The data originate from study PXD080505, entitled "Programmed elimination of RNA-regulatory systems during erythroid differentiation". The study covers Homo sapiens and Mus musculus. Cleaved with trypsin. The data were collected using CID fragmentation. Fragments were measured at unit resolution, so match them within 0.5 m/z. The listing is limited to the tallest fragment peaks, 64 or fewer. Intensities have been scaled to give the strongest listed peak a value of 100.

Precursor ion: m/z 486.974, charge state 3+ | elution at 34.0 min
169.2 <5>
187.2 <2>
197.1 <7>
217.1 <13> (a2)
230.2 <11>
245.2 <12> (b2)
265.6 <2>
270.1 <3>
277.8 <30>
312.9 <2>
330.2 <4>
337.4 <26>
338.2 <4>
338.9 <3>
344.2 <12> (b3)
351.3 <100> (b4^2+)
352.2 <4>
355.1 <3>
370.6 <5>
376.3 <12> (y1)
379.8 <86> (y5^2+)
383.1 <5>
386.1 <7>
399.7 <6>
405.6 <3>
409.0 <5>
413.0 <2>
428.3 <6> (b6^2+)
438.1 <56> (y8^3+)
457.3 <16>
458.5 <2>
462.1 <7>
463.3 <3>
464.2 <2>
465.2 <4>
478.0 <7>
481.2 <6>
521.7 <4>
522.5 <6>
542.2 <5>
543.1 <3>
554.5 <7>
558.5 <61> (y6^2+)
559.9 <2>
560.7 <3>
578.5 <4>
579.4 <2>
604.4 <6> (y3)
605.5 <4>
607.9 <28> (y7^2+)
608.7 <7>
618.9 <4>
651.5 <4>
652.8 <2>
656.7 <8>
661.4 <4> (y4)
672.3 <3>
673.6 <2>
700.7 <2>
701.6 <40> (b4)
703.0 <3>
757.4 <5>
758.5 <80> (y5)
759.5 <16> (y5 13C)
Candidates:
1) FPVK[TMT6plex]PGDLK[TMT6plex] | almost certain, 99%
PTMs: a TMT 6/10/11-plex tag on K4 and a TMT 6/10/11-plex tag on K9; Formula: C64[13C]8H117N13[15N]2O16; Cleavages seen: 7 of 8; Measured neutral mass: 1457.900 Da